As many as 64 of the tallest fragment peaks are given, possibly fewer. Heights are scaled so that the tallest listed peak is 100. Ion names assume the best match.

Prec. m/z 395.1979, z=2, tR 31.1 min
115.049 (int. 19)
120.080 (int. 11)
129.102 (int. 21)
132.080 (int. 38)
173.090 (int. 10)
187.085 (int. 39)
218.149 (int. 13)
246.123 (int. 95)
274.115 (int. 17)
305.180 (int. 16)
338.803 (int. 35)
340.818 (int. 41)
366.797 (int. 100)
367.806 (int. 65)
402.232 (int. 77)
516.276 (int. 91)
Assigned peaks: 218.149 is y2, 305.180 is y3, 402.232 is y4, 516.276 is y5, 274.115 is b2, 129.102 is y1-H2O, 246.123 is a2
Hits:
- SWNPSAK (0.99)
Elemental formula: C35H52N10O11
Bonds covered: 4 of 6
From protein: Ubiquinol-cytochrome c reductase iron-sulfur subunit (VC_0573, Q9KUE8)
Order not shown by the fragments: S1-W2, A6-K7

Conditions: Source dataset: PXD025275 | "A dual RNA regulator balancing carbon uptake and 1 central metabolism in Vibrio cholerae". Sample species: Vibrio cholerae O1 biovar El Tor str. N16961. Co-immunoprecipitation proteomics to identify proteins binding the small protein VcdP in Vibrio cholerae. Wild-type cells carrying an empty vector control or a SPA-tagged VcdP over-expression plasmid were pulled down with anti-FLAG antibody, in three replicates each. Sample details: material: cell lysate immunoprecipitate; genotype: wild type with SPA-tagged vcdP over-expression plasmid; treatment: anti-FLAG pull-down; medium: LB; time: mid-log phase. Digested with trypsin. Spectra were acquired by HCD fragmentation; the instrument was Q Exactive Plus.